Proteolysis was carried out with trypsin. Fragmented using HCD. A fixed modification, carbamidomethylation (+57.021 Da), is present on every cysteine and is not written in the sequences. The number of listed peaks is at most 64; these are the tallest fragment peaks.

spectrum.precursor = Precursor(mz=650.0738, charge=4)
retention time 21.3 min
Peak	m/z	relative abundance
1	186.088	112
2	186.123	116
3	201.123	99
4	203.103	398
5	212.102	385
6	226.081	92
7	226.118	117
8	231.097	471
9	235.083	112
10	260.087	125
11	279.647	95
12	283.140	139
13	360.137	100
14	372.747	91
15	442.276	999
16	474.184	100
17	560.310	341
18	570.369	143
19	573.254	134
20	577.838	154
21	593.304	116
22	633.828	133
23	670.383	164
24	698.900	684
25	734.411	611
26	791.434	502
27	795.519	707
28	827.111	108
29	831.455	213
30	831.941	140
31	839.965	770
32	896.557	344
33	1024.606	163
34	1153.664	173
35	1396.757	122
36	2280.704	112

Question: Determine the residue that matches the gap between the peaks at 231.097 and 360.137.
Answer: The gap equals 129.040 and corresponds to glutamate (E), which has a residue mass of 129.043.

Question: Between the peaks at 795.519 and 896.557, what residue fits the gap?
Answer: For a gap of 101.038, the match is threonine (T), with residue mass 101.048.

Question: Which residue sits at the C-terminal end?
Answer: R (arginine).

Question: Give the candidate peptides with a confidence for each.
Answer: TEENVSDGSPNAGSVEQTPKKPGLR
Chance of being right: 99%

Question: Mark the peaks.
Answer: 186.088 int(NA); 203.103 a2; 212.102 int(PN); 231.097 b2; 260.087 int(SDG); 283.140 int(PNA); 360.137 b3; 442.276 y4; 474.184 b4; 560.310 y16 3+; 570.369 y5; 573.254 b5; 670.383 y12 2+; 698.900 y13 2+; 734.411 y14 2+; 791.434 y15 2+; 795.519 y7; 831.455 y16-NH3 2+; 839.965 y16 2+; 896.557 y8; 1024.606 y9; 1153.664 y10

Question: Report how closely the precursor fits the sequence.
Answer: Theory gives m/z 650.0755; the error is then -2.6 ppm.

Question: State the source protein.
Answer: Cyclin-dependent kinase inhibitor 1B (CDKN1B, P46527), residues 170 to 194.